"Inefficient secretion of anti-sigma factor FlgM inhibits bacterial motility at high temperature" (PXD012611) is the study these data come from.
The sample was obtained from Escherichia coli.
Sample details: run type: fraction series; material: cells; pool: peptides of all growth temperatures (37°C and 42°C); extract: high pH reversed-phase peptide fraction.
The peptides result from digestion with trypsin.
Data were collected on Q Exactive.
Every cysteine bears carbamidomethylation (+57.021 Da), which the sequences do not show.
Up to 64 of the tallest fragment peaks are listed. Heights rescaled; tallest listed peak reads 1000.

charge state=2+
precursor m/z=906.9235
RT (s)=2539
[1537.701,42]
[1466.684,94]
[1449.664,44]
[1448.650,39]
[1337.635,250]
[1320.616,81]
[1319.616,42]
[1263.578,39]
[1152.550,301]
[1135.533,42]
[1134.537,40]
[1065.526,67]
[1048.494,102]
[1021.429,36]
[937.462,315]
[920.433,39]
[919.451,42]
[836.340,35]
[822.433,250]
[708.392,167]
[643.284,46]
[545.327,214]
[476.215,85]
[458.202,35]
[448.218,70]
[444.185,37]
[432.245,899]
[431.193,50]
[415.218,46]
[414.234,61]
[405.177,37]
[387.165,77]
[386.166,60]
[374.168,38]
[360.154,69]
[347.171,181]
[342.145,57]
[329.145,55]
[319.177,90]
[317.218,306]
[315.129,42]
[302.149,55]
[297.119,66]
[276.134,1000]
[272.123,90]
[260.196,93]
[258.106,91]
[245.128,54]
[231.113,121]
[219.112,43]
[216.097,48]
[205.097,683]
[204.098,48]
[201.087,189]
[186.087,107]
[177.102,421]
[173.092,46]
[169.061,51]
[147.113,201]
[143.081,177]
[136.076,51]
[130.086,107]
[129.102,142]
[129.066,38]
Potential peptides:
1) GFAAEGQSQN[Deamidated]NYLN[Deamidated]GLK, 0.95
Modified residues: deamidation on N10 and deamidation on N14 | Formula: C78H117N21O29 | Precursor mass error: -0.1 ppm | Explained intensity: 89% | Bond coverage: 14 of 16 | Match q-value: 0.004 | Protein: Ferrichrome outer membrane transporter/phage receptor (fhuA, P06971) | Measured neutral mass: 1811.832 Da | Residues the ladder does not order: G1-F2, G6-Q7
Identified fragments: 147.113 is y1, 260.196 is y2, 317.218 is y3, 432.245 is y4, 545.327 is y5, 708.392 is y6, 822.433 is y7, 937.462 is y8, 1065.526 is y9, 1152.550 is y10, 1337.635 is y12, 1466.684 is y13, 1537.701 is y14, 205.097 is b2, 276.134 is b3, 347.171 is b4, 476.215 is b5, 129.102 is y1-H2O, 130.086 is y1-NH3, 414.234 is y4-H2O, 415.218 is y4-NH3, 920.433 is y8-NH3, 1048.494 is y9-NH3, 1134.537 is y10-H2O, 1135.533 is y10-NH3, 1263.578 is y11-NH3, 1319.616 is y12-H2O, 1320.616 is y12-NH3, 458.202 is b5-H2O, 643.284 is b7-H2O, 177.102 is a2, 319.177 is a4, 448.218 is a5, 143.081 is internal AA, 173.092 is internal AE-CO, 186.087 is internal GQ, 201.087 is internal AE, 216.097 is internal QS, 219.112 is internal FA, 258.106 is internal AEG, 272.123 is internal AAE, 297.119 is internal EGQ-H2O, 315.129 is internal EGQ, 329.145 is internal AAEG, 386.166 is internal AEGQ, 136.076 is immonium Y